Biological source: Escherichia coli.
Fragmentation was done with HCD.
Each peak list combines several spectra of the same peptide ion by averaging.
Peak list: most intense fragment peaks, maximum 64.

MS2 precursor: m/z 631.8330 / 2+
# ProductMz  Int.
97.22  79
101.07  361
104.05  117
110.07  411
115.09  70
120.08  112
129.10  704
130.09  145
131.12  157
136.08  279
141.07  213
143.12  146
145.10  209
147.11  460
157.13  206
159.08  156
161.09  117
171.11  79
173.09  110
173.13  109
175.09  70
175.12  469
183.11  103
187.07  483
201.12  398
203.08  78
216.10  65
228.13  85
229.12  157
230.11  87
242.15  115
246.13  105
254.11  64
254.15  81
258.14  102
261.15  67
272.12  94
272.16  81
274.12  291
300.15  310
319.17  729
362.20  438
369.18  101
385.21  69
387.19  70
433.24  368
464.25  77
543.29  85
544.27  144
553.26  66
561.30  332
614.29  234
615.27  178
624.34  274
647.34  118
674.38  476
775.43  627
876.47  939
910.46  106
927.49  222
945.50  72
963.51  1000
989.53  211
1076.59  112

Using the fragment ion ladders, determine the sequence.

The precursor, m/z 631.8330 with charge state 2+, has neutral mass 1261.651 Da.

In the y series, reading runs from the C-terminus and begins at water plus a proton (19.018):
y1 147.11: +128.09 = K
y3 362.20: +215.09 = possibly N + T, or Q + S (order not shown)
y4 433.24: +71.04 = A
y5 561.30: +128.06 = Q
y6 674.38: +113.08 = L/I
y7 775.43: +101.05 = T
y8 876.47: +101.04 = T
y9 963.51: +87.04 = S
y10 1076.59: +113.08 = L/I
End of the y ladder to MH+: 186.07 = possibly W, or A + D, or E + G (order not shown)

Reading from the N-terminal end, the b series starts at a proton (1.007):
b(n) 187.07: +186.06 = possibly W, or A + D, or E + G (order not shown)
b(n) 300.15: +113.08 = L/I
b(n) 387.19: +87.04 = S

Putting the steps together: [186.06]LSTTLQA[215.09]K. This is not a full sequence. Any L could be I.

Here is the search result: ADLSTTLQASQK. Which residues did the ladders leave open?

186.06 = AD (calculated 186.064)
215.09 = SQ (calculated 215.091)
Calculated mass 1261.651 Da; observed 1261.651 Da.

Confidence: secure, 99%
Interpreted peaks: y(9) = 963.51, y(8) = 876.47, y(1)-H2O = 129.10, y(7) = 775.43, b(2) = 187.07, y(6) = 674.38, y(1) = 147.11, y(3) = 362.20, int. LS = 201.12, y(4) = 433.24, immonium Q = 101.07, y(5) = 561.30, b(3) = 300.15, int. DL = 229.12, a(2) = 159.08, y(1)-NH3 = 130.09, y(5)-NH3 = 544.27, int. LQ = 242.15, y(10) = 1076.59, int. LS-CO = 173.13, int. LS-H2O = 183.11, y(2)-NH3 = 258.14, b(4)-H2O = 369.18, y(5)-H2O = 543.29, a(3) = 272.16, y(9)-H2O = 945.50, b(4) = 387.19, int. SQ = 216.10